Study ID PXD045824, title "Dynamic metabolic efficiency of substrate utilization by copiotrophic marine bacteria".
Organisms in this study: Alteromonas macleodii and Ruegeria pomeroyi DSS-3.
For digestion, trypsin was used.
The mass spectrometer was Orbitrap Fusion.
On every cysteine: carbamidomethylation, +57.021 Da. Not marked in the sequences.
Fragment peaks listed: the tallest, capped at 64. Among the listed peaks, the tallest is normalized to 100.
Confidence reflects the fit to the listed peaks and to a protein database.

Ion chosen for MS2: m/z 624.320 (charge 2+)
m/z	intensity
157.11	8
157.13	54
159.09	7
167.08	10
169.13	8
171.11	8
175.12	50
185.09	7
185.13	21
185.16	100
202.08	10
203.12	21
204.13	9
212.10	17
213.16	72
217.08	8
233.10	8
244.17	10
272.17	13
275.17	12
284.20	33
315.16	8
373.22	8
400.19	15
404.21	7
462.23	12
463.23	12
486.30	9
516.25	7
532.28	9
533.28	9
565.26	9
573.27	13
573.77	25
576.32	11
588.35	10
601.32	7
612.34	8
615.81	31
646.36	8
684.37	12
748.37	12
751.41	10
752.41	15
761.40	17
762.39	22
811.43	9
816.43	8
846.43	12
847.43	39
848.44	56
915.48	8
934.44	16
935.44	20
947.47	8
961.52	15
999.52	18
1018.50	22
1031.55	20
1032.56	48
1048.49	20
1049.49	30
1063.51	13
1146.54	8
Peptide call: AIDTVM(+15.99)DLTPR
Certainty: very likely
Alternative assignments: RQDIVAQMMR (long shot)
The fragments do not clearly separate these candidates.
Chemical formula: C52H90N14O19S
Theoretical neutral mass: 1246.6227 Da
Intensity explained: 25%
Order not fixed by the main ion series: A1-I2, D3-T4
Identified fragments (top candidate):
a2 157.13
y1 175.12
y7 847.43
precursor-NH3(2+) 615.81
b2 185.13
y9-CH4SO 999.52
y2 272.17
y9 1063.51
y6-CH4SO 684.37
y6 748.37
y4 486.30
y3 373.22
y1-H2O 157.11
y5 601.32